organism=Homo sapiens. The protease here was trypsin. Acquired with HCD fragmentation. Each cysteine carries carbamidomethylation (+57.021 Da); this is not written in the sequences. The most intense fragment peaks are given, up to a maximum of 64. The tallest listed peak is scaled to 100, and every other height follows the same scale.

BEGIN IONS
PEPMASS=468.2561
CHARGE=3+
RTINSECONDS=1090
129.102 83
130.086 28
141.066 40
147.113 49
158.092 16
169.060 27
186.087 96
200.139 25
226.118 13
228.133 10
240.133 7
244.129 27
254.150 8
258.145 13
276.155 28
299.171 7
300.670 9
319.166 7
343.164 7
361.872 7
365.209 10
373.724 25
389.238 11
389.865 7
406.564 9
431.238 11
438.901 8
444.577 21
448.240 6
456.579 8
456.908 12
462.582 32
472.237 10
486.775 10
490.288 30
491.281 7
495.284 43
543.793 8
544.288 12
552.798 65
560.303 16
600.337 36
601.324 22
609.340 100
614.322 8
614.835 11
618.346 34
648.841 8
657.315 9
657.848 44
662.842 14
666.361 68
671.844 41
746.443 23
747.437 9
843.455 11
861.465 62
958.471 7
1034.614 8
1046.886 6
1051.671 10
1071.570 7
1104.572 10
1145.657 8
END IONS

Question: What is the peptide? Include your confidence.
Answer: ANLDKN[Deamidated]KQTLEK (confident, 99%)

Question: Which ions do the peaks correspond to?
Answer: y1-H2O (129.102), y1-NH3 (130.086), y1 (147.113), a2 (158.092), b2-NH3 (169.060), b2 (186.087), internal-NL-CO (200.139), internal-NL (228.133), internal-DK (244.129), y2-H2O (258.145), y2 (276.155), b3 (299.171), y5-H2O^2 (300.670), y6-NH3^2 (365.209), y6^2 (373.724), y3 (389.238), y10^3 (406.564), y7^2 (431.238), y11^3 (444.577), b8-H2O^2 (448.240), precursor-NH3^3 (462.582), internal-LDKN[Deamidated] (472.237), y8-NH3^2 (486.775), y4 (490.288), y8^2 (495.284), y9-H2O^2 (543.793), y9-NH3^2 (544.288), y9^2 (552.798), y5-H2O (600.337), y5-NH3 (601.324), y10^2 (609.340), y5 (618.346), b6 (657.315), y11-NH3^2 (657.848), y11^2 (666.361), y6 (746.443), y7-H2O (843.455), y7 (861.465)